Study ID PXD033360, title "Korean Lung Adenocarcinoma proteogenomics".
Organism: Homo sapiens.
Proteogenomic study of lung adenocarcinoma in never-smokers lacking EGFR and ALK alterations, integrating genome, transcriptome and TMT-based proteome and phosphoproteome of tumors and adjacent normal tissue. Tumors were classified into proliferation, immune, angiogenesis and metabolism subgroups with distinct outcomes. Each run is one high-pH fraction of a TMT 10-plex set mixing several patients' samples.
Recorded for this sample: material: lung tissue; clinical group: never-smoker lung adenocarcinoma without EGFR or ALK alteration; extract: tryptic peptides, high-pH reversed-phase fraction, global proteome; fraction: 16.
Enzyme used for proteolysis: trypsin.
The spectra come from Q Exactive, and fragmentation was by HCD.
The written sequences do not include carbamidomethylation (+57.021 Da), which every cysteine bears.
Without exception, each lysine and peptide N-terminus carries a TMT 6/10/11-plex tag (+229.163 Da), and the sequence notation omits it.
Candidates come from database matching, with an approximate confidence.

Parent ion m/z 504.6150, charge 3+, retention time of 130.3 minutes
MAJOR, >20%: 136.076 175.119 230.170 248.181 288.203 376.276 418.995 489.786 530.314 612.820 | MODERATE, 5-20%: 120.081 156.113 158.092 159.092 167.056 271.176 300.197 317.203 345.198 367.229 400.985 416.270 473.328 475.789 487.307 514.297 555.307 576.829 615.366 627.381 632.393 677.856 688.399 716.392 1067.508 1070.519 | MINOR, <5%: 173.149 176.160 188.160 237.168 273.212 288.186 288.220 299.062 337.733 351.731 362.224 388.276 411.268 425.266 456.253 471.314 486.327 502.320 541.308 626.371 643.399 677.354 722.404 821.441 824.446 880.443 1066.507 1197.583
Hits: {"DKFEMDLR": "99%"}
Modifications: only the fixed ones
Chemical formula: C61[13C]8H112N14[15N]2O19S
Theoretical neutral mass: 1510.8219 Da
Share of listed intensity explained: 42%
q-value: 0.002
Source protein: Plasmalemma vesicle-associated protein (PLVAP, Q9BX97)
Location: 231-238
Species: Homo sapiens
Peak annotations: 288.203 [y2]; 612.820 [b6 2+]; 230.170 [whole tag]; 175.119 [y1]; 489.786 [b4 2+]; 120.081 [immonium F]; 345.198 [b1]; 271.176 [y2-NH3]; 158.092 [y1-NH3]; 555.307 [b5 2+]; 317.203 [a1]; 425.266 [b3 2+]; 351.731 [b2 2+]